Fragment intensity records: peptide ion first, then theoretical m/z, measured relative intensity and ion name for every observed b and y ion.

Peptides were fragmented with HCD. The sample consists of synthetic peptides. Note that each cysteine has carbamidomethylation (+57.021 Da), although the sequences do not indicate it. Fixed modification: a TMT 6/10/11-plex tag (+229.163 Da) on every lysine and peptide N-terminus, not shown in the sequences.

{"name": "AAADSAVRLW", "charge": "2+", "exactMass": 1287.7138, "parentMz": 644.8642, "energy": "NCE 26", "mz_values": [644.388, 731.420, 558.308, 486.277, 542.819, 716.378, 988.521, 301.207, 815.446, 917.484, 205.097, 318.181, 372.244, 443.282, 846.447], "intensity_values": [100, 17, 16, 8, 5, 3, 3, 2, 2, 2, 1, 1, 1, 1, 1], "label": ["y5", "y6", "b4", "b8++", "b9++", "b6", "y9", "b1", "b7", "y8", "y1", "y2", "b2", "b3", "y7"]}

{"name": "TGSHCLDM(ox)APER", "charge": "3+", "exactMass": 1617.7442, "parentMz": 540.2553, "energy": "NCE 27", "mz_values": [386.684, 500.740, 443.226, 612.330, 734.314, 306.669, 504.218, 847.398, 574.257, 609.776, 619.287, 401.214, 175.119, 472.251, 475.271, 1007.428, 722.824, 572.747, 310.147, 424.203, 772.361, 885.445, 1000.472, 304.162, 367.661], "intensity_values": [100, 61, 40, 37, 36, 35, 35, 26, 25, 24, 23, 20, 15, 15, 15, 15, 8, 6, 2, 2, 2, 2, 2, 1, 1], "label": ["b5++", "b7++", "b6++", "b4", "y6", "b4++", "y8++", "y7", "b8++", "b9++", "y5", "y3", "y1", "y4", "b3", "y8", "b11++", "y9++", "y5++", "y7++", "b5", "b6", "b7", "y2", "y6++"]}

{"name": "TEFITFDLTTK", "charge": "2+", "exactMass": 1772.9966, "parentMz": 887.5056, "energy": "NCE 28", "mz_values": [691.455, 1083.556, 1054.598, 720.413, 460.260, 607.329, 376.276, 578.371, 806.482, 953.551, 1167.682, 1314.751, 821.461, 477.323, 331.218, 968.529, 1297.688, 1443.793, 1196.640, 1398.735], "intensity_values": [100, 78, 57, 56, 55, 44, 40, 34, 34, 29, 28, 28, 27, 24, 17, 15, 13, 13, 12, 11], "label": ["y4", "b7", "y7", "b4", "b2", "b3", "y1", "y3", "y5", "y6", "y8", "y9", "b5", "y2", "b1", "b6", "b9", "y10", "b8", "b10"]}

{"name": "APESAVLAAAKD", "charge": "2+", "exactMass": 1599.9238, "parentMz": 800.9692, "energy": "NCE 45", "mz_values": [301.207, 685.372, 784.440, 614.335, 562.340, 491.303, 527.303, 633.377, 704.414, 897.524, 817.498, 968.561, 398.260, 1039.599, 916.567, 1074.636, 1300.731, 987.604, 1110.636], "intensity_values": [100, 41, 30, 24, 23, 22, 22, 21, 20, 15, 14, 10, 4, 4, 3, 3, 3, 2, 2], "label": ["b1", "b5", "b6", "b4", "y3", "y2", "b3", "y4", "y5", "b7", "y6", "b8", "b2", "b9", "y7", "y9", "y11", "y8", "b10"]}

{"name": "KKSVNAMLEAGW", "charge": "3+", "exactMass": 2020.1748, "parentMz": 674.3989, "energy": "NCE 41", "mz_values": [658.437, 622.918, 723.957, 205.097, 262.119, 780.499, 845.020, 565.897, 516.363, 587.428, 472.847, 880.539, 333.156, 944.686, 1244.829], "intensity_values": [100, 81, 77, 47, 43, 22, 20, 11, 7, 5, 3, 3, 2, 1, 1], "label": ["b6++", "b5++", "b7++", "y1", "y2", "b8++", "b9++", "b4++", "b3++", "b1", "b2++", "b10++", "y3", "b2", "b5"]}

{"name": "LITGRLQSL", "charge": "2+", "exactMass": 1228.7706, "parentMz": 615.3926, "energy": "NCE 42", "mz_values": [343.254, 456.338, 887.531, 774.447, 385.758, 557.386, 614.407, 132.102, 219.134, 506.329, 549.845, 673.399, 616.378, 347.193, 442.300, 883.593, 770.509], "intensity_values": [100, 81, 57, 54, 53, 38, 27, 25, 25, 16, 14, 13, 11, 8, 4, 4, 3], "label": ["b1", "b2", "y8", "y7", "b5++", "b3", "b4", "y1", "y2", "b7++", "b8++", "y6", "y5", "y3", "b6++", "b6", "b5"]}

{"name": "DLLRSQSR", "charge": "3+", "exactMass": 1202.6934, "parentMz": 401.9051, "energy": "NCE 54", "mz_values": [345.197, 175.119, 458.281, 477.242, 262.151, 390.210, 571.365, 364.237], "intensity_values": [100, 24, 14, 8, 6, 2, 2, 1], "label": ["b1", "y1", "b2", "y4", "y2", "y3", "b3", "b4++"]}

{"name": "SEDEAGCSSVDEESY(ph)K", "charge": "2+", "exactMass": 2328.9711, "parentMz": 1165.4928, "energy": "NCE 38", "mz_values": [561.272, 376.276, 690.314, 1366.563, 706.337, 446.245, 761.352, 818.373, 317.202, 964.423, 1079.450, 619.305, 978.404, 1152.468, 1065.436, 1251.536, 1265.550, 1495.606, 1178.518, 1352.582, 1569.634, 1624.648, 835.380, 1640.671, 1512.613], "intensity_values": [100, 44, 44, 35, 31, 26, 25, 22, 20, 20, 18, 16, 16, 13, 12, 10, 9, 9, 8, 8, 8, 7, 6, 6, 3], "label": ["b3", "y1", "b4", "b11", "y3", "b2", "b5", "b6", "b1", "y5", "y6", "y2", "b7", "b9", "b8", "b10", "y8", "b12", "y7", "y9", "y11", "b13", "y4", "y12", "y10"]}

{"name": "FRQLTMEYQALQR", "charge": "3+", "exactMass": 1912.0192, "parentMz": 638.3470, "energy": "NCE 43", "mz_values": [175.119, 568.310, 713.871, 487.299, 778.421, 649.842, 267.173, 416.262, 615.357, 533.340, 503.789, 907.463, 303.178, 438.269, 377.239, 1038.504, 1135.613, 749.390, 1139.551, 387.745, 869.961, 1252.635, 1298.677, 661.398, 875.530, 1006.571, 774.482, 1380.694, 1426.735], "intensity_values": [100, 49, 25, 23, 19, 18, 17, 17, 14, 13, 11, 11, 10, 10, 8, 7, 7, 6, 5, 3, 3, 3, 3, 2, 2, 2, 1, 1, 1], "label": ["y1", "b7++", "b9++", "y4", "y6", "b8++", "b2++", "y3", "y5", "b2", "b6++", "y7", "y2", "b5++", "b1", "y8", "b7", "b10++", "y9", "b4++", "b12++", "y10", "b8", "b3", "b5", "b6", "b4", "y11", "b9"]}

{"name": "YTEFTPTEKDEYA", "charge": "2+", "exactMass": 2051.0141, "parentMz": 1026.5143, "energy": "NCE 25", "mz_values": [835.938, 900.459, 981.990, 1181.589, 871.440, 623.324, 393.234, 778.424, 1282.636, 1429.705, 1198.583, 770.392, 494.281, 854.446, 968.493], "intensity_values": [100, 68, 64, 51, 45, 27, 24, 22, 19, 19, 15, 14, 12, 12, 10], "label": ["b10++", "b11++", "b12++", "y8", "b5", "b3", "b1", "b9++", "y9", "y10", "b8", "b4", "b2", "y5", "b6"]}

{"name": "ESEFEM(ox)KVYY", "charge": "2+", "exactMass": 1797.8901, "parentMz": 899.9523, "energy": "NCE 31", "mz_values": [727.884, 851.398, 809.415, 575.287, 359.213, 678.349, 801.471, 722.356, 446.245, 948.506, 1440.692, 1224.617, 998.434, 1077.549, 345.145, 1353.660], "intensity_values": [100, 85, 82, 61, 59, 56, 32, 27, 21, 18, 15, 14, 12, 12, 6, 6], "label": ["b8++", "b5", "b9++", "b3", "b1", "b7++", "y4", "b4", "b2", "y5", "y9", "y7", "b6", "y6", "y2", "y8"]}

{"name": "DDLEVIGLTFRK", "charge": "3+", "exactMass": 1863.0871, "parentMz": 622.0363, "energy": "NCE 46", "mz_values": [702.351, 460.224, 801.419, 376.276, 573.308, 345.197, 950.598, 971.525, 1063.682, 914.503, 1162.751, 581.879, 780.493, 532.345, 702.942, 1291.794, 340.226, 475.803, 646.400, 679.445, 760.456, 893.577, 1084.609, 266.692, 390.750, 447.292, 744.917, 1332.725], "intensity_values": [100, 73, 39, 36, 32, 20, 14, 14, 10, 7, 5, 4, 4, 3, 3, 3, 2, 2, 2, 2, 2, 2, 2, 1, 1, 1, 1, 1], "label": ["b4", "b2", "b5", "y1", "b3", "b1", "y6", "b7", "y7", "b6", "y8", "y8++", "y4", "y7++", "y10++", "y9", "y3++", "y6++", "y9++", "y3", "y11++", "y5", "b8", "y2++", "y4++", "y5++", "b11++", "b10"]}

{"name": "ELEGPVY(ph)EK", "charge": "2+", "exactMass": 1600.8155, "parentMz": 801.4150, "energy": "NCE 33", "mz_values": [601.339, 359.213, 376.276, 1001.491, 472.297, 658.361, 944.469, 748.348, 1243.617, 505.318, 854.482, 1226.554, 1130.533, 501.249, 472.738, 847.416, 1097.512, 622.312, 755.414], "intensity_values": [100, 79, 51, 50, 46, 35, 23, 20, 15, 14, 10, 10, 7, 5, 4, 4, 4, 2, 2], "label": ["b3", "b1", "y1", "y6", "b2", "b4", "y5", "y3", "y8", "y2", "b6", "b8", "y7", "y6++", "y5++", "y4", "b7", "y8++", "b5"]}

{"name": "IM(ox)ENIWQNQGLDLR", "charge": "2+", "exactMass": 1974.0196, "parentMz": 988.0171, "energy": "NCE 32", "mz_values": [288.203, 343.254, 175.119, 1129.575, 846.459, 1356.702, 733.375, 815.437, 943.496, 1687.831, 1032.539, 573.336, 1242.659, 1485.745, 403.230, 490.290, 619.332, 701.394, 1160.597, 1274.640, 1632.780, 1402.699], "intensity_values": [100, 21, 13, 13, 10, 7, 6, 6, 6, 6, 5, 4, 4, 4, 3, 3, 3, 3, 3, 2, 2, 1], "label": ["y2", "b1", "y1", "y9", "b5", "y11", "b4", "y7", "y8", "b12", "b6", "y5", "y10", "y12", "y3", "b2", "b3", "y6", "b7", "b8", "y13", "b9"]}